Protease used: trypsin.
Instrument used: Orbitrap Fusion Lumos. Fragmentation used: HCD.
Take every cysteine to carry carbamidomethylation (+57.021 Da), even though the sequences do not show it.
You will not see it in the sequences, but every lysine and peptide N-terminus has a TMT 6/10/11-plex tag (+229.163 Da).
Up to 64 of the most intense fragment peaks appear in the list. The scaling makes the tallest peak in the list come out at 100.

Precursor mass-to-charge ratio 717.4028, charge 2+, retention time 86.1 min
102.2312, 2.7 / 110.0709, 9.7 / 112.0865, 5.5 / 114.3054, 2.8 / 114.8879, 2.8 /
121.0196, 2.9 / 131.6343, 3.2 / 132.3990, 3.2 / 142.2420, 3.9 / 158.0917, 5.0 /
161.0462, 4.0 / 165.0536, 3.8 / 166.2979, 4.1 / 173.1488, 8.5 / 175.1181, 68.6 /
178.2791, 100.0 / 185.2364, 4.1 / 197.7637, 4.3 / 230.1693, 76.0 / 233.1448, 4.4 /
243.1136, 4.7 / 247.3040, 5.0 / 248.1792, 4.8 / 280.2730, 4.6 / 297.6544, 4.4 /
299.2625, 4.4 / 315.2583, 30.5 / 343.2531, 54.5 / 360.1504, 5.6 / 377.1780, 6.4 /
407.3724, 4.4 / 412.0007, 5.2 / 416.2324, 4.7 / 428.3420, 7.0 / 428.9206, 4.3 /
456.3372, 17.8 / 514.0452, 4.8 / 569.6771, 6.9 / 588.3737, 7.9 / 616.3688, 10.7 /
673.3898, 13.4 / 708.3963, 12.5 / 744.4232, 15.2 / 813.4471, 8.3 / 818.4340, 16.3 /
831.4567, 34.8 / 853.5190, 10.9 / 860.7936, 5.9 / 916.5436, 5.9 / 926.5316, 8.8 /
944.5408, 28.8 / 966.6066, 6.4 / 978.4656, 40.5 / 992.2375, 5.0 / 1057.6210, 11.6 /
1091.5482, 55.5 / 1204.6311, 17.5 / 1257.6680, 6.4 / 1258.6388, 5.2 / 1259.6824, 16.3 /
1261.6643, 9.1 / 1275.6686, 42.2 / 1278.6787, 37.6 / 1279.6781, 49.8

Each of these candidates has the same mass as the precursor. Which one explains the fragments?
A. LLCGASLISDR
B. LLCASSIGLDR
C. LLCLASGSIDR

A.

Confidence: confident
Fragment assignments: imm R-NH3 112.0865 | y1-NH3+ 158.0917 | y1+ 175.1181 | tag ion 230.1693 | a1+ 315.2583 | b1+ 343.2531 | y3-NH3+ 360.1504 | y3+ 377.1780 | a2+ 428.3420 | b2+ 456.3372 | a3+ 588.3737 | b3+ 616.3688 | b4+ 673.3898 | precursor-H2O++ 708.3963 | b5+ 744.4232 | b6-H2O+ 813.4471 | y8+ 818.4340 | b6+ 831.4567 | a7+ 916.5436 | b7-H2O+ 926.5316 | b7+ 944.5408 | y9+ 978.4656 | b8+ 1057.6210 | y10+ 1091.5482 | b10+ 1259.6824